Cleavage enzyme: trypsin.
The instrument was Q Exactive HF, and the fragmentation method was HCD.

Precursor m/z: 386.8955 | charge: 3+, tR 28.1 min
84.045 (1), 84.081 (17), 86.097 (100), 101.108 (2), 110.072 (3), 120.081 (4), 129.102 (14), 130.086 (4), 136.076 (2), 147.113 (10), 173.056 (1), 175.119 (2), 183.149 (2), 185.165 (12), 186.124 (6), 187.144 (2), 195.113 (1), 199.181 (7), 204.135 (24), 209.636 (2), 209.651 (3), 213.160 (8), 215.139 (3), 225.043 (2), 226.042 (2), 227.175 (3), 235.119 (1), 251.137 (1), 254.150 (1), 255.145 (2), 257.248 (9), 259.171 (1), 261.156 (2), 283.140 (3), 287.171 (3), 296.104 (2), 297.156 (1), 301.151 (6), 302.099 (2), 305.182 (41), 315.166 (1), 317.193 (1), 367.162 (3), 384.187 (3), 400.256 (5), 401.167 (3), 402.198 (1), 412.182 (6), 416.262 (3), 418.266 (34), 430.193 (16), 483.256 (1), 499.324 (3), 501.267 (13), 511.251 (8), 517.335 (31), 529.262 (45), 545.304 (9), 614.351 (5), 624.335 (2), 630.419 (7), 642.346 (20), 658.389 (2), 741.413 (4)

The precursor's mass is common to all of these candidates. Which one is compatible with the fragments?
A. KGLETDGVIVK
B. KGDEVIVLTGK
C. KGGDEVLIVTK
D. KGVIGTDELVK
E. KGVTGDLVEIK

B
b and y ions matched to peaks: 2 for A, 14 for B, 2 for C, 2 for D and 2 for E.

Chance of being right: 0.99
Marked peaks: 84.045: E-H2O immonium, 84.081: K-NH3 immonium, 86.097: L/I immonium, 101.108: a(1), 129.102: y(1)-H2O, 130.086: y(1)-NH3, 147.113: y(1), 173.056: int. GD, 185.165: int. VI-CO, 186.124: b(2), 187.144: int. LT-CO, 204.135: y(2), 209.636: y(4) 2+, 213.160: int. VI, 215.139: int. LT, 259.171: y(5) 2+, 283.140: b(3)-H2O, 287.171: y(3)-H2O, 301.151: b(3), 302.099: int. GDE, 305.182: y(3), 400.256: y(4)-H2O, 401.167: int. GDEV, 402.198: a(4), 412.182: b(4)-H2O, 418.266: y(4), 430.193: b(4), 499.324: y(5)-H2O, 501.267: a(5), 511.251: b(5)-H2O, 517.335: y(5), 529.262: b(5), 614.351: a(6), 624.335: b(6)-H2O, 630.419: y(6), 642.346: b(6), 741.413: b(7)